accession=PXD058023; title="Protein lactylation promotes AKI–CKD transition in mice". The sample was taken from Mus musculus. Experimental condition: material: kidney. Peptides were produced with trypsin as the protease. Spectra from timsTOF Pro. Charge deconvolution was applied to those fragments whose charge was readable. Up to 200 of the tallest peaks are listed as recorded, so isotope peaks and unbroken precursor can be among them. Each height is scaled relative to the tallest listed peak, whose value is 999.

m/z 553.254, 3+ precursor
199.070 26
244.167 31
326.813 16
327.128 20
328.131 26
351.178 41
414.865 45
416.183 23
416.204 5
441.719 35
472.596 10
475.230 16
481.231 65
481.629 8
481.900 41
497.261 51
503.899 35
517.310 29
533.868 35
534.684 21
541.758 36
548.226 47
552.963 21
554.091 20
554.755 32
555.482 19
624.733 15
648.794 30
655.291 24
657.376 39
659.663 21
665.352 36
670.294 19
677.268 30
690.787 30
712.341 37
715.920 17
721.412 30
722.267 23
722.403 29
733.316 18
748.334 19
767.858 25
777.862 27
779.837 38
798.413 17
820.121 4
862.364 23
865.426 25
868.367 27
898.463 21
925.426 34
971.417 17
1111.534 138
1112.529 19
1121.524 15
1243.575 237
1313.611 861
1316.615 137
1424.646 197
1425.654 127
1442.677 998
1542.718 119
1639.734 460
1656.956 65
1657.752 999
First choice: DTQAMK[Carboxymethyl]EMHFHPK (75%)
Assigned peaks: 199.070 (b2-H2O); 244.167 (y2); 327.128 (b3-H2O); 416.183 (b4); 481.231 (y11³⁺); 648.794 (y10-NH3²⁺); 665.352 (y5); 712.341 (y11-H2O²⁺); 733.316 (b6); 862.364 (b7); 925.426 (y7); 1111.534 (y8); 1112.529 (y8+i); 1313.611 (y10); 1424.646 (y11-NH3); 1425.654 (y11-NH3+i); 1542.718 (y12); 1657.752 (prec)